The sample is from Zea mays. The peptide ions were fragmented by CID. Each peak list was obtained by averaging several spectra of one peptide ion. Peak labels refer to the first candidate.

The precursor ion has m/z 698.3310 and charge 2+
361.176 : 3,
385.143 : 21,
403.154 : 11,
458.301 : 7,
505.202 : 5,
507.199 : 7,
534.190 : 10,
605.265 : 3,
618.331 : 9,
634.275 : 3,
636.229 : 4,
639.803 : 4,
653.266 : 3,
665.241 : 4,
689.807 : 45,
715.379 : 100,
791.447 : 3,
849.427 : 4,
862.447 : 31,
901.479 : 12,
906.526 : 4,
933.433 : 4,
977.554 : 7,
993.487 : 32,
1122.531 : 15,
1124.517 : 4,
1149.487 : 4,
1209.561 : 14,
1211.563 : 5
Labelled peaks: 458.301 y4 | 618.331 y5 +C[Carbamidomethyl] | 715.379 y6 +P | 862.447 y7 +F | 993.487 y8 +M | 1122.531 y9 +E | 1209.561 y10 +S | 403.154 b3 +WSE | 534.190 b4 +M | 385.143 b3-H2O | 689.807 parent-NH3 2+ | 505.202 int(EMFP)
Likeliest peptide: WSEMFPC[Carbamidomethyl]IVAR
Probability correct: 99%
Chemical formula: C63H94N16O16S2
Calculated monoisotopic mass: 1394.6475 Da
Share of listed intensity explained: 79%